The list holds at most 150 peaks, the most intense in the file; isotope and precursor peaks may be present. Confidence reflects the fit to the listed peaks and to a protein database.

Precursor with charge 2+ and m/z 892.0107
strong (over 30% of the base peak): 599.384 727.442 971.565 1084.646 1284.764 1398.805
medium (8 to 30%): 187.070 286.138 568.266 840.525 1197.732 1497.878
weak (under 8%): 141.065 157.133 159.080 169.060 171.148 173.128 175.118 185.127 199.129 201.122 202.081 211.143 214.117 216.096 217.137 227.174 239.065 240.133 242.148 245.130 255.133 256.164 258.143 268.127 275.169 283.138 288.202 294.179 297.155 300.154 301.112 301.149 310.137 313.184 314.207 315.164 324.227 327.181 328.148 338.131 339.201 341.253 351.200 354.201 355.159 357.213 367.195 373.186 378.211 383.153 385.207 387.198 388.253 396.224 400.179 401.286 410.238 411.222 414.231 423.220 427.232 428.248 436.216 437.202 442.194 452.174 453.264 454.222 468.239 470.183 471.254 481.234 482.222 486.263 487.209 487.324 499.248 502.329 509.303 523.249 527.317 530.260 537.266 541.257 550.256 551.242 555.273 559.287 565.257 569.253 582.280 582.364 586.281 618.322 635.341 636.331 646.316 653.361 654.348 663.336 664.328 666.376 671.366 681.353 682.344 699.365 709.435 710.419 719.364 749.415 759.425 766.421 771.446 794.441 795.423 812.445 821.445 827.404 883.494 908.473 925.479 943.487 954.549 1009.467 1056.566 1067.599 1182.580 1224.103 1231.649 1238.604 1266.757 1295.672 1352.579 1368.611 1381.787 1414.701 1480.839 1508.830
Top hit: EGVVNSIIMIQPTLLR
Reliability: firm
Molecular formula: C79H139N21O23S
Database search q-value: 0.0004
Precursor neutral mass: 1782.007 Da
Fragment annotation:
- y1, 175.118
- y2, 288.202
- y3, 401.286
- y4, 502.329
- y5, 599.384
- y6, 727.442
- y7, 840.525
- y8, 971.565
- y9, 1084.646
- y10, 1197.732
- y11, 1284.764
- y12, 1398.805
- y13, 1497.878
- b2, 187.070
- b3, 286.138
- b4, 385.207
- b5, 499.248
- b6, 586.281
- b7, 699.365
- b8, 812.445
- b9, 943.487
- b10, 1056.566
- y5-NH3, 582.364
- y6-H2O, 709.435
- y6-NH3, 710.419
- y11-H2O, 1266.757
- y12-NH3, 1381.787
- y13-NH3, 1480.839
- b2-H2O, 169.060
- b3-H2O, 268.127
- b4-H2O, 367.195
- b5-H2O, 481.234
- b5-NH3, 482.222
- b6-H2O, 568.266
- b6-NH3, 569.253
- b7-H2O, 681.353
- b8-H2O, 794.441
- b8-NH3, 795.423
- b9-H2O, 925.479
- a3, 258.143
- a4, 357.213
- a5, 471.254
- a7, 671.366
- precursor-NH3 2+, 883.494
- int(SI-CO), 173.128
- int(SI), 201.122
- int(NS), 202.081
- int(VN), 214.117
- int(IM-CO), 217.137
- int(II), 227.174
- int(IQ), 242.148
- int(IM), 245.130
- int(GVV), 256.164
- int(VNS-H2O), 283.138
- int(NSI-H2O), 297.155
- int(VNS), 301.149
- int(VVN), 313.184
- int(SII), 314.207
- int(NSI), 315.164
- int(IQP), 339.201
- int(MIQ), 373.186
- int(VNSI), 414.231
- int(NSII), 428.248

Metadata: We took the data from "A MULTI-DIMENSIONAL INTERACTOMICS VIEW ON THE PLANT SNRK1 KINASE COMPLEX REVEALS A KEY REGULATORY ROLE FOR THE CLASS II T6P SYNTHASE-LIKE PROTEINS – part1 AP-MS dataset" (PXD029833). The sample analysed here came from Arabidopsis thaliana. The digesting enzyme was trypsin.